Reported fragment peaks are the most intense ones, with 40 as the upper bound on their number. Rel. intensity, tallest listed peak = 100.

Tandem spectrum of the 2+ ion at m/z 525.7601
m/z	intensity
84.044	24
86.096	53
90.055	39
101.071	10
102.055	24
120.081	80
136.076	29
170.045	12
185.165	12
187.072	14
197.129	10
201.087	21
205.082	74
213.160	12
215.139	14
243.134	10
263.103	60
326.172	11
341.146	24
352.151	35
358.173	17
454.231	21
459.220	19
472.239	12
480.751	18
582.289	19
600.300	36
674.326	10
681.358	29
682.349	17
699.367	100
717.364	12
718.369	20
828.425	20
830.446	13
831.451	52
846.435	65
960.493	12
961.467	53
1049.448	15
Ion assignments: 90.055: y1 +A | 205.082: y2 +D | 352.151: y3 +F | 243.134: b2 +EL | 472.239: b4 +TQ | 600.300: b5 +Q | 699.367: b6 +V | 846.435: b7 +F | 961.467: b8 +D | 187.072: y2-H2O | 326.172: b3-H2O | 454.231: b4-H2O | 582.289: b5-H2O | 681.358: b6-H2O | 828.425: b7-H2O | 102.055: a1 | 215.139: a2 | 263.103: internal-FD | 358.173: internal-TQQ | 84.044: immonium E-H2O | 86.096: immonium L/I | 101.071: immonium Q | 120.081: immonium F
Leading candidate: ELTQQVFDA, 99%
Monoisotopic mass: 1049.5029 Da | Error: +2.6 ppm | Explained intensity: 73%

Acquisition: The sample is from Homo sapiens. Conditions of this sample: run type: fraction series; strain: SK-N-MC expressing HLA-A*02:01; material: cells; health: Ewing sarcoma; treatment: untreated; extract: HLA class I peptides (bb7.2 immunoprecipitation); fraction: 8. The peptides were measured without protease digestion. Recorded on Orbitrap Fusion.